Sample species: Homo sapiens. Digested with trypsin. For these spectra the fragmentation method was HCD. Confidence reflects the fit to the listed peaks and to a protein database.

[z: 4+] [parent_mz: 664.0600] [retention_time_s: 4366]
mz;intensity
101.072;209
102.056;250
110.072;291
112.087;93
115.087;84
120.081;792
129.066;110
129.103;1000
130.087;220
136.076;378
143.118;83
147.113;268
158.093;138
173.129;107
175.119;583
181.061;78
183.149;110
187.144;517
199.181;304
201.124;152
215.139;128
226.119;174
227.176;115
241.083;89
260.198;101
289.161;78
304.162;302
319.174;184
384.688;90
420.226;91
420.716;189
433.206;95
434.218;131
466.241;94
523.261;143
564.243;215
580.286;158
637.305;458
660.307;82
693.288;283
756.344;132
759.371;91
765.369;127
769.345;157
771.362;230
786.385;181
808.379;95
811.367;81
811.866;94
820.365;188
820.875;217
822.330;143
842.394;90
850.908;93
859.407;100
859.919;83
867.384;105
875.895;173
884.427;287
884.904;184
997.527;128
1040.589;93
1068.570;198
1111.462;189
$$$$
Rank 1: QKRDEEVQQ[Deamidated]YREQLEEMEER
Probability: 55%
Alternatives: QKRDEEVQ[Deamidated]QYREQLEEMEER (confidence 35%); QKRDEEVQQYREQ[Deamidated]LEEMEER (confidence 5%)
Same sequence; the site is what is uncertain.
Source protein: Syncoilin (SYNC, Q9H7C4)
Species: Homo sapiens
Observed mass: 2652.211 Da
What each peak is (top candidate):
| m/z | ion |
|---|---|
| 175.119 | y1 +R |
| 304.162 | y2 +E |
| 433.206 | y3 +E |
| 564.243 | y4 +M |
| 693.288 | y5 +E |
| 822.330 | y6 +E |
| 756.344 | y11++ |
| 820.875 | y12++ +Q[Deamidated] |
| 884.904 | y13++ +Q |
| 842.394 | y19+++ |
| 786.385 | b6 |
| 859.919 | b13++ |
| 158.093 | y1-NH3 |
| 811.866 | y12-H2O++ |
| 875.895 | y13-H2O++ |
| 769.345 | b6-NH3 |
| 384.688 | b6-H2O++ |
| 434.218 | b7-H2O++ |
| 850.908 | b13-H2O++ |
| 101.072 | a1 |
| 102.056 | imm(E) |
| 112.087 | imm(R-NH3) |
| 136.076 | imm(Y) |